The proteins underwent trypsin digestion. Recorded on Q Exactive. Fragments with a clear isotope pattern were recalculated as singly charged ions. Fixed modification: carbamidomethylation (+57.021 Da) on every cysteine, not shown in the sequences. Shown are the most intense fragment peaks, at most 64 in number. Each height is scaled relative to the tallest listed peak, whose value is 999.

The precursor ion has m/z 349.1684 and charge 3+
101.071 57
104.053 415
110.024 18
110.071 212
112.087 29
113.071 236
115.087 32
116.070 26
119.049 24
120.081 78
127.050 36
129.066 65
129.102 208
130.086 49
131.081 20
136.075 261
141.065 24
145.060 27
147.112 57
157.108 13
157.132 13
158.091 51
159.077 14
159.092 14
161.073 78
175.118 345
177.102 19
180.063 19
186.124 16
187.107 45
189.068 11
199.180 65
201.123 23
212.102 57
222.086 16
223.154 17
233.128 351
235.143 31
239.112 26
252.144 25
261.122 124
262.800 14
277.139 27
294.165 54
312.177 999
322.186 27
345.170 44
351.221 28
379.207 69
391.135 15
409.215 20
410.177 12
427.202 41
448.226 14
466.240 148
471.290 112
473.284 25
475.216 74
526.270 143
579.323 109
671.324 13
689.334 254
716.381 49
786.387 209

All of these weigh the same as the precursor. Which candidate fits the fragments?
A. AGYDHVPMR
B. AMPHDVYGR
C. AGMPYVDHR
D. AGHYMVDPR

AGMPYVDHR, choice C. Matching the b and y ions to the spectrum gives 2 for A, 1 for B, 8 for C and 2 for D.

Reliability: 0.99
Peak identities: 175.118 = y1; 312.177 = y2; 427.202 = y3; 526.270 = y4; 689.334 = y5; 345.170 = y5++; 786.387 = y6; 262.800 = y6+++; 129.066 = b2; 157.108 = y1-H2O; 158.091 = y1-NH3; 294.165 = y2-H2O; 410.177 = y3-NH3; 671.324 = y5-H2O; 101.071 = a2; 161.073 = int GM-CO; 189.068 = int GM; 233.128 = int PY-CO; 261.122 = int PY; 475.216 = int PYVD; 104.053 = M immonium; 110.071 = H immonium; 112.087 = R-NH3 immonium; 136.075 = Y immonium